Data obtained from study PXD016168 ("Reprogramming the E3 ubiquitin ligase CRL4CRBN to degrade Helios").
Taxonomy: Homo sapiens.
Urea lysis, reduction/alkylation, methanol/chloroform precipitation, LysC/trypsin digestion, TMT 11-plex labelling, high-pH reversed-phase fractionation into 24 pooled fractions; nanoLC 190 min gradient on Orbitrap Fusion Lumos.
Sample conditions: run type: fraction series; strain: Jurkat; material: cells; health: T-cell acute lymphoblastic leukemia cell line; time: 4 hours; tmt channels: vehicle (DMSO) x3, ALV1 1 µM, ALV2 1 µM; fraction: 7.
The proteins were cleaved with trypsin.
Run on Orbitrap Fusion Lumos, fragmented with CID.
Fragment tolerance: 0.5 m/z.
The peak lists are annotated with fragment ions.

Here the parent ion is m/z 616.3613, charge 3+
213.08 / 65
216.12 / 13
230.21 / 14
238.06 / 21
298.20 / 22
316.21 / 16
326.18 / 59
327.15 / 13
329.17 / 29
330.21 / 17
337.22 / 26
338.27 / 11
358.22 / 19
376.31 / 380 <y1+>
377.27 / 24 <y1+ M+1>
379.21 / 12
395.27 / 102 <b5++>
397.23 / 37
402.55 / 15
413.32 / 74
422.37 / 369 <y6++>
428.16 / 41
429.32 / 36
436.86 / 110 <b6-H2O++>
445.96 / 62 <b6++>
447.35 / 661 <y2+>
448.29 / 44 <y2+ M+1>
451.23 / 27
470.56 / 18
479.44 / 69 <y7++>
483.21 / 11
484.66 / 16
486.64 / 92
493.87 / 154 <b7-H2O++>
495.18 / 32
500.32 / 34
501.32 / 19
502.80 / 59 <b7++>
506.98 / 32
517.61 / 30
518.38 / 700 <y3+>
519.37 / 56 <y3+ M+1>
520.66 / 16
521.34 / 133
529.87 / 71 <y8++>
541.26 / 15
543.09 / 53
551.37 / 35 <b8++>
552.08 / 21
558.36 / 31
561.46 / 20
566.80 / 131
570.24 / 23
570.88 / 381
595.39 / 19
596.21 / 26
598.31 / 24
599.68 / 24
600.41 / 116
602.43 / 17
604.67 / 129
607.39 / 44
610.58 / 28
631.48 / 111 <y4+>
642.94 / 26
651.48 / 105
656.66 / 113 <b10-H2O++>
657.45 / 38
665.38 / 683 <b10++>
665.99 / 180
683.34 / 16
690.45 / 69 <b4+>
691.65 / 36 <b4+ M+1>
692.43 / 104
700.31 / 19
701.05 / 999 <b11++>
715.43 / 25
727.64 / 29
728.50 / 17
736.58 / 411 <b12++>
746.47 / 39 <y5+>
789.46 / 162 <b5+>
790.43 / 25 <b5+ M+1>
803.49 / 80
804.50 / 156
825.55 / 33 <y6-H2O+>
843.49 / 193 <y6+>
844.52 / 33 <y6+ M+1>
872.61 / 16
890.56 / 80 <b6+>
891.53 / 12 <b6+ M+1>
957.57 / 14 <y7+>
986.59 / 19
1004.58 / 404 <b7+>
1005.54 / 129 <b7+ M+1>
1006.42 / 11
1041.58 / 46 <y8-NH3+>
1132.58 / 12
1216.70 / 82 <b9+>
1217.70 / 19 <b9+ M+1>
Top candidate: [+229.1629]-ALEFVTNPDIAAK[+229.1629], high, 99%
Modified residues: a TMT 6/10/11-plex tag on the N-terminus and a TMT 6/10/11-plex tag on K13
Monoisotopic mass: 1846.0606 Da
Mass error: +0.8 ppm
Bond coverage: 9 of 12
Source protein: Small subunit processome component 20 homolog (UTP20, O75691)
Organism: Homo sapiens